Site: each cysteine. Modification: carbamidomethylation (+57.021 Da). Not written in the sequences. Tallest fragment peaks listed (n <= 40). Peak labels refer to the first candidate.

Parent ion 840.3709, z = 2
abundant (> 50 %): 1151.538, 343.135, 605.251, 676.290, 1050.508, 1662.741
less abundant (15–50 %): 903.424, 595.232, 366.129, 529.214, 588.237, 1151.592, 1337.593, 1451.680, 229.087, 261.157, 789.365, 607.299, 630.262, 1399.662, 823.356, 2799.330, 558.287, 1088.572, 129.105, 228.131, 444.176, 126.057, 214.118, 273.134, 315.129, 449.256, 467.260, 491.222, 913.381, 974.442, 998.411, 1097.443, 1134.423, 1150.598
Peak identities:
- y2 +NK, 261.157
- y5 +NDD, 605.251
- y6 +A, 676.290
- y7 +L, 789.365
- y8 +N, 903.424
- y10 +TF, 1151.538
- y11 +W, 1337.593
- y12 +N, 1451.680
- b3 +NNN, 343.135
- b4 +W, 529.214
- b5 +T, 630.262
- y5-NH3, 588.237
Call: NNNWTFNLANDDNK
Estimated confidence: near certain
Other possibilities: n/a
Modified residues: none
Formula: C71H102N22O26
Monoisotopic mass: 1678.7336 Da
Protein: AsmA family protein YhjG (yhjG, P37645)

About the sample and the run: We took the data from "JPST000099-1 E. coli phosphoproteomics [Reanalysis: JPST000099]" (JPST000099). Species of origin: Escherichia coli. Recorded for this sample: extract: phosphopeptide enrichment. The protease used was trypsin. Spectrometer: TripleTOF 5600.